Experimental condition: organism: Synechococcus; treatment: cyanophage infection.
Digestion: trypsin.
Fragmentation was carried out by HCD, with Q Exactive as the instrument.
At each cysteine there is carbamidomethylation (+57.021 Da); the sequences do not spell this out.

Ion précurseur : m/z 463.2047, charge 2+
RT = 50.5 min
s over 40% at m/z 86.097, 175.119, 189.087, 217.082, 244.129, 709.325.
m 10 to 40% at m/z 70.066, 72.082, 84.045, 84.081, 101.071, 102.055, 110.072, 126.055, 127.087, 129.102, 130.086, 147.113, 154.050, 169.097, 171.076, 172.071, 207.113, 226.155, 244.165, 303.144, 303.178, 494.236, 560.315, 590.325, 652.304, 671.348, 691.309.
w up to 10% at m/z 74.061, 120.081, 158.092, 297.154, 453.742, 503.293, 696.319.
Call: SEGGTGFDR (prob. 99%)
Modifications: none
Theoretical neutral mass: 924.3937 Da
Error: +1.2 ppm
Explained intensity: 43%
Bond coverage: 4 of 8
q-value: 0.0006
Stretches of unproven order: S1-E2, G4-T5, G6-D8
Interpreted peaks:
74.061 imm(T)
84.045 imm(E-H2O)
102.055 imm(E)
120.081 imm(F)
158.092 y1-NH3
175.119 y1
189.087 a2
217.082 b2
494.236 y4
652.304 y6
691.309 y7-H2O
709.325 y7